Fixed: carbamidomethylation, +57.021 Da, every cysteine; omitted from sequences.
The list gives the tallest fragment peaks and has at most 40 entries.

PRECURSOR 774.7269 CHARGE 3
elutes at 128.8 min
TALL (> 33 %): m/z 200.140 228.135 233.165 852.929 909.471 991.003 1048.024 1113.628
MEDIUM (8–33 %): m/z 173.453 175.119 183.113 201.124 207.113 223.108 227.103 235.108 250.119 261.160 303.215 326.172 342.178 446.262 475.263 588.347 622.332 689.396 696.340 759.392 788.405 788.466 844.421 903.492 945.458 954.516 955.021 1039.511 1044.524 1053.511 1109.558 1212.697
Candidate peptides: {"NLNYIEFLRDVGEHFSVNR": 0.99}
Mods: none
Calculated mass: 2321.1553 Da
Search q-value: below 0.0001
Protein match: Tyrosine--tRNA ligase (tyrS, Q8RH57)
Location: 132-150
Species: Fusobacterium nucleatum
Identified fragments: 175.119: y1 | 200.140: a2 | 207.113: FS-CO internal | 228.135: b2 | 233.165: FL-CO internal | 235.108: FS internal | 261.160: FL internal | 342.178: b3 | 475.263: y4 | 622.332: y5 | 759.392: y6 | 788.405: y13++ | 844.421: y14-NH3++ | 852.929: y14++ | 909.471: y15++ | 945.458: y8 | 991.003: y16++ | 1039.511: y17-NH3++ | 1044.524: y9 | 1048.024: y17++

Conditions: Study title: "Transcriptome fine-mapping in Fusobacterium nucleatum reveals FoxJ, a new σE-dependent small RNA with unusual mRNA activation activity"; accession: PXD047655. organism=Fusobacterium nucleatum subsp. nucleatum ATCC 23726. Sample conditions: strain: ATCC 23726; material: cells; genome: NZ_CP028109.1. The protease used was trypsin. Run on Orbitrap Fusion, fragmented with HCD.